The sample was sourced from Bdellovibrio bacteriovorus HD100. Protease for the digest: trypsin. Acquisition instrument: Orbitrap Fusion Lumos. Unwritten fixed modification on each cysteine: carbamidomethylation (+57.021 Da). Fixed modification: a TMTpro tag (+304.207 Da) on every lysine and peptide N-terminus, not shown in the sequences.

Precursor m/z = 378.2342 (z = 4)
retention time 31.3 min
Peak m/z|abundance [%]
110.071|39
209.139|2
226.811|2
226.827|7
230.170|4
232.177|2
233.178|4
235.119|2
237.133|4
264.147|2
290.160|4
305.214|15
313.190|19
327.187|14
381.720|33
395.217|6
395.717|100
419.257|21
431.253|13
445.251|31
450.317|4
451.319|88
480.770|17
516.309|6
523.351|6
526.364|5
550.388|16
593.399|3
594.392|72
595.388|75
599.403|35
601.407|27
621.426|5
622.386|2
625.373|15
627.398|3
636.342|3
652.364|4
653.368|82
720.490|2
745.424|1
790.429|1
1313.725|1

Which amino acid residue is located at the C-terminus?
K = lysine.

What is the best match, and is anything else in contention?
NPHHVAVK
Match probability: 99%

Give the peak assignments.
451.319: y1 +K
550.388: y2 +V
621.426: y3 +A
720.490: y4 +V
419.257: b1 +N
516.309: b2 +P
653.368: b3 +H
327.187: b3²⁺
790.429: b4 +H
395.717: b4²⁺
264.147: b4³⁺
445.251: b5²⁺ +V
480.770: b6²⁺ +A
636.342: b3-NH3
625.373: a3
209.139: int. HV-CO
235.119: int. PH
237.133: int. HV
110.071: immonium H
305.214: whole tag

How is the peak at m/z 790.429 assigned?
Assignment for m/z 790.429: b4, i.e. the first 4 residues (NPHH), charge 1+.

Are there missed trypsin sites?
No site was missed.

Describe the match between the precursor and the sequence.
Taking 378.2341 as the calculated m/z, the error equals +0.3 ppm.